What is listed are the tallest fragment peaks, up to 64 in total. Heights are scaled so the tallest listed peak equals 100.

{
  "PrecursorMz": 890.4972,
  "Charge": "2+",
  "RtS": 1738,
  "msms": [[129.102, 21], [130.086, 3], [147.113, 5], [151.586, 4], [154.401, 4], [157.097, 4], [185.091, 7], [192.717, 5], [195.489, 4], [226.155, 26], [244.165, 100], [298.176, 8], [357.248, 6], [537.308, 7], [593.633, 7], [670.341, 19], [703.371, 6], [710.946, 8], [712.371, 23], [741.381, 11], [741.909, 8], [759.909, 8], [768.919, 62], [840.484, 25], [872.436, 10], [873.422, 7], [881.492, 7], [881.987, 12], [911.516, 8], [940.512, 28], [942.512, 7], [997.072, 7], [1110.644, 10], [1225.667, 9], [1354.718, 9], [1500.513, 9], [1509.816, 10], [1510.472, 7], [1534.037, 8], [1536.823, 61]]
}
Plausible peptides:
- SPLKEDAKAPEKEIPK [99%]
Mods: none
Chemical formula: C79H134N20O26
Error: +1.1 ppm
Cleavages seen: 11 of 15
Protein: Neurofilament heavy polypeptide (NEFH, P12036)
Order not shown by the fragments: S1-P2, P10-E13
Assignments: 147.113 is y1, 244.165 is y2, 357.248 is y3, 840.484 is y7, 911.516 is y8, 1110.644 is y10, 1225.667 is y11, 1354.718 is y12, 741.909 is y13^2, 185.091 is b2, 298.176 is b3, 670.341 is b6, 741.381 is b7, 940.512 is b9, 712.371 is b13^2, 1536.823 is b14, 768.919 is b14^2, 129.102 is y1-18, 130.086 is y1-17, 226.155 is y2-18, 537.308 is b5-18, 703.371 is b13-18^2, 759.909 is b14-18^2, 157.097 is a2, 881.492 is prec-18^2, 881.987 is prec-17^2

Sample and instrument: Species sampled: Homo sapiens. Digest: trypsin. Fragmented by HCD.